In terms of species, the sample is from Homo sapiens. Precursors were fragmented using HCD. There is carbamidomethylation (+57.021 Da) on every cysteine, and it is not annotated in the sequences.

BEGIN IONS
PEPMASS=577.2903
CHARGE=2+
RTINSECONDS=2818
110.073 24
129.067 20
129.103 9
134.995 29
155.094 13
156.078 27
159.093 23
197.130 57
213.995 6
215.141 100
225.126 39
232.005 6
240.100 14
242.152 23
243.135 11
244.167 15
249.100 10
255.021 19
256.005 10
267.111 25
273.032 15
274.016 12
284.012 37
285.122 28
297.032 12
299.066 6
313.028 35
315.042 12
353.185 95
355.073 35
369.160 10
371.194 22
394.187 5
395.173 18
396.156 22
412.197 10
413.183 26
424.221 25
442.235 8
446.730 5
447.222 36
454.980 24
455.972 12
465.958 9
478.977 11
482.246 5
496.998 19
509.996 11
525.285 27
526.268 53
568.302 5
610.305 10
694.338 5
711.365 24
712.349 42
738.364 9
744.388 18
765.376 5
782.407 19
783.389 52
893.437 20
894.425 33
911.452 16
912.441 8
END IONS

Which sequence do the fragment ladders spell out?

Precursor (2+) at m/z 577.2903: neutral mass 1152.566 Da.

y-ion series, C-terminus onward, starting at 19.018 (water plus a proton):
y1 156.078: +137.060 = H
y2 285.122: +129.044 = E
y3 413.183: +128.061 = Q
y4 526.268: +113.085 = L/I
y5 712.349: +186.081 = W
y6 783.389: +71.040 = A
y7 911.452: +128.063 = Q
Step from the final y ion to the whole peptide (MH+): 242.12 = a gap, perhaps E + L/I, or K + N, or N + Q

b series from the N-terminal end, starting value H+ (1.007):
b2 243.135: +242.128 = a gap, perhaps E + L/I, or K + N
b3 371.194: +128.059 = Q
b4 442.235: +71.041 = A

Result: (242.128 Da)QAWLQEH, incomplete where a mass is shown. Read L as L or I.

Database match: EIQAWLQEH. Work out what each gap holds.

- EI: calculated 242.127, observed 242.128
Its calculated mass is 1152.556 Da, and the precursor gives 1152.566.

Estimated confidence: high, 99%
Labelled peaks:
immonium H: 110.073
y1: 156.078
immonium W: 159.093
a2: 215.141
b2-H2O: 225.126
internal-IQ: 242.152
b2: 243.135
y2-H2O: 267.111
y2: 285.122
b3-H2O: 353.185
b3: 371.194
y3-H2O: 395.173
y3-NH3: 396.156
y3: 413.183
b4-H2O: 424.221
b4: 442.235
y7-H2O++: 447.222
y4: 526.268
b5-H2O: 610.305
y5-H2O: 694.338
y5: 712.349
y6-H2O: 765.376
y6: 783.389
y7-H2O: 893.437
y7-NH3: 894.425
y7: 911.452